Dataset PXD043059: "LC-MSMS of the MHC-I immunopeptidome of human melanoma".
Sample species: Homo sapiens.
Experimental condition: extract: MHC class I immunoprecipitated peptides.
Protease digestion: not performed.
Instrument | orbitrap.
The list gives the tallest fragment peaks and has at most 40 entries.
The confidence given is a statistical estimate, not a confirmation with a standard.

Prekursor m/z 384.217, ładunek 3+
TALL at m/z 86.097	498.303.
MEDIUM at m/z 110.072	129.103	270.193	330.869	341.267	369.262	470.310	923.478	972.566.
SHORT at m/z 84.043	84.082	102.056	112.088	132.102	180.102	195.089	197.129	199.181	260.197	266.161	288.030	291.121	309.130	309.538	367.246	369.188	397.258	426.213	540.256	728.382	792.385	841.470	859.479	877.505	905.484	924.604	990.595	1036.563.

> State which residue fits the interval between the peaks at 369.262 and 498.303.
The difference is 129.041, which corresponds to glutamate (E), residue mass 129.043.

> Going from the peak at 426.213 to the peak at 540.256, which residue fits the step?
Subtraction gives 114.043, which matches the residue mass of asparagine (N) (114.043).

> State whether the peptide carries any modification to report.
No, none to report.

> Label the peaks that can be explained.
| m/z | ion |
|---|---|
| 86.097 | immonium L/I |
| 498.303 | b4+ |
| 369.262 | b3+ |
| 470.310 | a4+ |
| 110.072 | immonium H |
| 270.193 | b2+ |
| 341.267 | a3+ |
| 102.056 | immonium E |
| 369.188 | y3+ |
| 540.256 | y5+ |
| 309.130 | int NGH |
| 84.043 | immonium E-H2O |
| 195.089 | int GH |
| 112.088 | immonium R-NH3 |
| 426.213 | y4+ |

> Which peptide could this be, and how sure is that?
1. RLVEINGHNV [0.99]

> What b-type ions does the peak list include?
b2, b3 and b4.

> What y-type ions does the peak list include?
y3, y4 and y5.

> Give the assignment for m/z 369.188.
m/z 369.188 corresponds to y3+, i.e. the last 3 residues (HNV), charge 1+.